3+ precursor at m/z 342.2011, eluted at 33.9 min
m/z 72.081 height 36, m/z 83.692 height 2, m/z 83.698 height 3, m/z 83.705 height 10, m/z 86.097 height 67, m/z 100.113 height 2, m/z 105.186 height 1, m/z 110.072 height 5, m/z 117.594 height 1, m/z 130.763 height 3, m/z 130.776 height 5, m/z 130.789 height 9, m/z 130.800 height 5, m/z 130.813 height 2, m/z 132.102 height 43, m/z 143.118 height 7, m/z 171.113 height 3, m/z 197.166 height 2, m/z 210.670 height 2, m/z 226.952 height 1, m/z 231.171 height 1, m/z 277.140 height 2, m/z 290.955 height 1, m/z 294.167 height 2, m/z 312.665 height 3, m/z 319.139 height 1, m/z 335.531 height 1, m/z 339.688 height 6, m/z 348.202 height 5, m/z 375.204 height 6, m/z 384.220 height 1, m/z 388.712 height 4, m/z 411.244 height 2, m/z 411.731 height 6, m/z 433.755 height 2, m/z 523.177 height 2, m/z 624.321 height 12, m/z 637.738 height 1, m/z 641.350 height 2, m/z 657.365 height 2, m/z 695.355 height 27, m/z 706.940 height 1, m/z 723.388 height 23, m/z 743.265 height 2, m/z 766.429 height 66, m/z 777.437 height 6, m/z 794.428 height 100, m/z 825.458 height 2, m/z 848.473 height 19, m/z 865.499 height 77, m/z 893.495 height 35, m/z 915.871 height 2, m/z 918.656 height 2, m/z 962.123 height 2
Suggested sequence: HRSKDVAVI
Est. probability: 0.99
Could also be: none close
Modified residues: none
Molecular formula: C44H77N15O13
Calculated monoisotopic mass: 1023.5825 Da
Explained intensity: 76%
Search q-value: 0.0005
Protein: Adenosine deaminase 2 (ADA2, Q9NZK5)
Taxon: Homo sapiens
Annotation: 72.081 imm(V), 86.097 imm(L/I), 110.072 imm(H), 132.102 y1, 143.118 int VA-28, 171.113 int VA, 231.171 y2, 277.140 b2-17, 294.167 b2, 312.665 b5^2+, 388.712 b7-18^2+, 624.321 b5, 723.388 b6, 766.429 a7, 794.428 b7, 865.499 a8, 893.495 b8

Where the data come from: The sample was taken from Homo sapiens. Recorded for this sample: material: lung tumor tissue; clinical group: non-small cell lung carcinoma; extract: MHC class I immunoprecipitation (W6/32), eluted peptides. The workflow contained no protease digestion step. Mass spectrometer used: orbitrap.